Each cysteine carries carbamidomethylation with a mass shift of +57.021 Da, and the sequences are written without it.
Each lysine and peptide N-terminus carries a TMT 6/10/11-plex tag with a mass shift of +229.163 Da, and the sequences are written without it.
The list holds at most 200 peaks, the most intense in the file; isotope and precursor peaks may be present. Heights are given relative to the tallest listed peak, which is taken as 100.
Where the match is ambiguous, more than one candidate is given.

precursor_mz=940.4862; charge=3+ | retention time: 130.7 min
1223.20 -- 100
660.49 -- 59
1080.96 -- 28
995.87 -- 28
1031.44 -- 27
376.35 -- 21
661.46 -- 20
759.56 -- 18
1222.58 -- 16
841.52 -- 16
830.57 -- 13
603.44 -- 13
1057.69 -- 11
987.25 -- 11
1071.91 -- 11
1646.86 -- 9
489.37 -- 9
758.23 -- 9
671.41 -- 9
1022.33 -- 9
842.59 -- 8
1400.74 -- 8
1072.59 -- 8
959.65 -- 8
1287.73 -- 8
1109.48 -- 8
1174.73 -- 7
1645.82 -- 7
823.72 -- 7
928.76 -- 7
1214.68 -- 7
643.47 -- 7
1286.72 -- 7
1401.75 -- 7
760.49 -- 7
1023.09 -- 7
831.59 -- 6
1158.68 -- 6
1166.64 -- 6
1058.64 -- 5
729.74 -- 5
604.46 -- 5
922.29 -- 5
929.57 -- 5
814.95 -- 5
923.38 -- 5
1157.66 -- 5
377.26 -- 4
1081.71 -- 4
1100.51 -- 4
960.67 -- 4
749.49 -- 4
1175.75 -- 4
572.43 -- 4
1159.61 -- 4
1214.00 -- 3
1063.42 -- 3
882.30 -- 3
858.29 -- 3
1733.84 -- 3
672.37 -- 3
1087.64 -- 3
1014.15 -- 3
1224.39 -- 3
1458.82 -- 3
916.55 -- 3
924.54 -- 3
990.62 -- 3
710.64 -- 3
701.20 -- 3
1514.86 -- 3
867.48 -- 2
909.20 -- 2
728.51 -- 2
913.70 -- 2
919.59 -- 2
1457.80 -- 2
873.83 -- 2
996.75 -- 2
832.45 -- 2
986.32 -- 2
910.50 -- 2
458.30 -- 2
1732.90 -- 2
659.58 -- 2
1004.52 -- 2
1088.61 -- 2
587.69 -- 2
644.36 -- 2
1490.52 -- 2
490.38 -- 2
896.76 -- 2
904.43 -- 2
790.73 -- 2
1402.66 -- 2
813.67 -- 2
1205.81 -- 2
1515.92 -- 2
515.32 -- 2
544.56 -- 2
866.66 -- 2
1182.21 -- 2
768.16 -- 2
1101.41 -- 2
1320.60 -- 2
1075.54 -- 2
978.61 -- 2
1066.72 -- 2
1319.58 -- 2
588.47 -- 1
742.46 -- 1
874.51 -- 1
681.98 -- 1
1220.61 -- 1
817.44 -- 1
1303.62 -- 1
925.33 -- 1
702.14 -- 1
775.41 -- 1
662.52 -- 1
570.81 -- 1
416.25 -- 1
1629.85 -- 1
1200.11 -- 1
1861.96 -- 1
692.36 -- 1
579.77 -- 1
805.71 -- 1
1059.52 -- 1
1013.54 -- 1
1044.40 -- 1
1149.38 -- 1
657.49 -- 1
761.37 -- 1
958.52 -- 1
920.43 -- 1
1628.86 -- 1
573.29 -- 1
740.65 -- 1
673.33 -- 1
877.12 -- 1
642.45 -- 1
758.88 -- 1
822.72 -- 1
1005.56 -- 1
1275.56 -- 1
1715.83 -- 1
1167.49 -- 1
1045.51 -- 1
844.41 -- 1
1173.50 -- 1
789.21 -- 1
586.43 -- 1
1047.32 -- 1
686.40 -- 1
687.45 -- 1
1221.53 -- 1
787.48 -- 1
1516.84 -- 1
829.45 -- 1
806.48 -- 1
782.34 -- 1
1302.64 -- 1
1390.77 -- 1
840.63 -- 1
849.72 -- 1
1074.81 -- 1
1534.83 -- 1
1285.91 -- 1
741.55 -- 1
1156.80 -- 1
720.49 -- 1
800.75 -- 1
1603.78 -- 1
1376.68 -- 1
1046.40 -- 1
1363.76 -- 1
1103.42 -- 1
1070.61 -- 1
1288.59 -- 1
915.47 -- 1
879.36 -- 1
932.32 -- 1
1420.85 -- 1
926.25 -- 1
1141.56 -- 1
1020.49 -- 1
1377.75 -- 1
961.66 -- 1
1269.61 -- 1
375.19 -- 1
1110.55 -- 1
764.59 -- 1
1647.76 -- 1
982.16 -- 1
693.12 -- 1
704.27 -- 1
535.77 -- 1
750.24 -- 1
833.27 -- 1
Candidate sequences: {"PMNVGLSETQNGGMSQEAVGNIK": 0.98}
Formula: C112[13C]8H201N31[15N]2O40S2
Monoisotopic mass: 2818.4359 Da
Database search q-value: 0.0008
Source protein: ATP-dependent RNA helicase DDX18 (DDX18, Q9NVP1)
Protein positions: 60-82
Species: Homo sapiens
Residues whose order the peaks leave open: P1-M2, S7-E8
Annotation:
  376.35 y1
  377.26 y1 iso1
  458.30 b2
  489.37 y2
  490.38 y2 iso1
  572.43 b3
  573.29 b3 iso1
  603.44 y3
  604.46 y3 iso1
  660.49 y4
  661.46 y4 iso1
  671.41 b4
  672.37 b4 iso1
  710.64 y12 2+
  728.51 b5
  758.23 b13 2+
  759.56 y5
  760.49 y5 iso1
  830.57 y6
  841.52 b6
  842.59 b6 iso1
  910.50 b7-H2O
  959.65 y7
  960.67 y7 iso1
  995.87 b17 2+
  1031.44 b18 2+
  1057.69 b8
  1058.64 b8 iso1
  1080.96 b19 2+
  1087.64 y8
  1088.61 y8 iso1
  1158.68 b9
  1159.61 b9 iso1
  1174.73 y9
  1175.75 y9 iso1
  1222.58 b22 2+
  1286.72 b10
  1287.73 y10-H2O
  1288.59 y10-H2O iso1
  1400.74 b11
  1457.80 b12
  1514.86 b13
  1515.92 b13 iso1
  1645.82 b14
  1646.86 b14 iso1
  1732.90 b15

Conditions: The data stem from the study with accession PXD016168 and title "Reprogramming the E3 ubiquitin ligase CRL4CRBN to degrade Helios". Sample origin: Homo sapiens. Experimental condition: run type: fraction series; strain: Jurkat; material: cells; health: T-cell acute lymphoblastic leukemia cell line; time: 4 hours; tmt channels: vehicle (DMSO) x3, ALV1 1 µM, ALV2 1 µM; fraction: 24. Protease for the digest: trypsin. For these measurements the instrument was Orbitrap Fusion Lumos and fragmentation was done by CID. The fragment scans are low resolution (about ±0.5 m/z).